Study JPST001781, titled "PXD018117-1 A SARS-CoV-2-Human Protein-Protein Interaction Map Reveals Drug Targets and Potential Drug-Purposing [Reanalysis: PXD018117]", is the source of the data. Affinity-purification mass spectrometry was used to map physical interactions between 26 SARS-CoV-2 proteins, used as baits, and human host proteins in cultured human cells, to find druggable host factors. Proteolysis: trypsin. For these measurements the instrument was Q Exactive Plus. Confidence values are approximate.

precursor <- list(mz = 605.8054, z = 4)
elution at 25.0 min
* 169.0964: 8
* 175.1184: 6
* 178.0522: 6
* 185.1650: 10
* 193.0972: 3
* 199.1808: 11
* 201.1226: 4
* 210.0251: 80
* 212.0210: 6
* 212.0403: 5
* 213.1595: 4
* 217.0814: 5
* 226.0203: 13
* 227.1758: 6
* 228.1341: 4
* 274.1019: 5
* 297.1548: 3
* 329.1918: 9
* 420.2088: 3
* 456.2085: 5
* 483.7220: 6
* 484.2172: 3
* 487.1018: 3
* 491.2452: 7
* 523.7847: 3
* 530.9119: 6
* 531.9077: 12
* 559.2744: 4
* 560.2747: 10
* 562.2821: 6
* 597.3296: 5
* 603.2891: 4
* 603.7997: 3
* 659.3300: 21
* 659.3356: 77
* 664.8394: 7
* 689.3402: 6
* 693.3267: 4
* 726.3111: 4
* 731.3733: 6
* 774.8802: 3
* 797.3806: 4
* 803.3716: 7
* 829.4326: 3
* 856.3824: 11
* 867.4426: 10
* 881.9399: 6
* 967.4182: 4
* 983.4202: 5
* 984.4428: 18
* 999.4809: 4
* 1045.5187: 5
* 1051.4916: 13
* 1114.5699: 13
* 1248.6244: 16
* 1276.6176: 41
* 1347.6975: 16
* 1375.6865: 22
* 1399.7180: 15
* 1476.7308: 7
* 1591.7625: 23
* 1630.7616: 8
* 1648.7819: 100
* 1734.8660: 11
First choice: RAQRPTATYC(+57.02)AVTDGIPAASEGK [highly likely]
Modified residues: carbamidomethylation on C10 | Precursor error: +0.4 ppm | Intensity explained: 48% | Neutral mass: 2419.192 Da
Marked peaks: 169.10 internal PA, 201.12 internal VT, 217.08 internal TD, 274.10 internal TDG, 420.21 y4, 456.21 internal PAASE, 491.25 y5, 562.28 y6, 603.29 b10²⁺, 659.34 y7, 829.43 y9, 1045.52 y11, 1248.62 a11, 1276.62 b11, 1347.70 a12, 1375.69 b12, 1476.73 b13, 1591.76 b14, 1630.76 b15-H2O, 1648.78 b15